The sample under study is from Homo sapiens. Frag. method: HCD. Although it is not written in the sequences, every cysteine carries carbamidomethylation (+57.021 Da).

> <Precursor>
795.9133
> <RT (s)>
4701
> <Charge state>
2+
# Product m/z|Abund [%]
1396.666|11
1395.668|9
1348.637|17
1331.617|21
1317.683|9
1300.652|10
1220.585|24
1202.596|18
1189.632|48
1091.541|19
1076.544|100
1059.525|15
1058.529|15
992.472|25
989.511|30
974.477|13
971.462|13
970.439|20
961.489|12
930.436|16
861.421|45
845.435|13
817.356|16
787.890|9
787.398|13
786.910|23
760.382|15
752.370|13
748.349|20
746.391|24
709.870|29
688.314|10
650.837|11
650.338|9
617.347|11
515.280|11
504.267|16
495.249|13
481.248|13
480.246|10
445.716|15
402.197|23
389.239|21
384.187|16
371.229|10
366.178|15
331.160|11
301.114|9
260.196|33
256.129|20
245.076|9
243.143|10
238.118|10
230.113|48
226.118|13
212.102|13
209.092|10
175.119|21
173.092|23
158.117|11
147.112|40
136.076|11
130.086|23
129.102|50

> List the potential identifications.
ATTQISKDELDELK
ID confidence: 99%

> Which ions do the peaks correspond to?
y1-H2O+ (129.102), y1-NH3+ (130.086), y1+ (147.112), b2+ (173.092), internal-TQ-H2O (212.102), internal-TQ (230.113), internal-DE (245.076), b3-H2O+ (256.129), y2+ (260.196), internal-TTQ (331.160), y3-H2O+ (371.229), b4-H2O+ (384.187), y3+ (389.239), b4+ (402.197), y4+ (504.267), b5+ (515.280), y5+ (617.347), y11-H2O++ (650.338), y11-NH3++ (650.837), y12++ (709.870), y6+ (746.391), precursor-H2O++ (786.910), precursor-NH3++ (787.398), b8+ (845.435), y7+ (861.421), b9+ (974.477), y8+ (989.511), y9-H2O+ (1058.529), y9-NH3+ (1059.525), y9+ (1076.544), y10+ (1189.632), b11+ (1202.596), y11-NH3+ (1300.652), y11+ (1317.683), b12+ (1331.617)

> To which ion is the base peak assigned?
Ion y9+ is the peak at m/z 1076.544: the last 9 residues (SKDELDELK), charge 1+.

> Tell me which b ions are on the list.
b2, b4, b5, b8, b9, b11 and b12.

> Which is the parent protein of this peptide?
Plastin-3 (PLS3, P13797), residues 5 to 18.

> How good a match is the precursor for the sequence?
By calculation the m/z is 795.9147, which means an error of -1.7 ppm.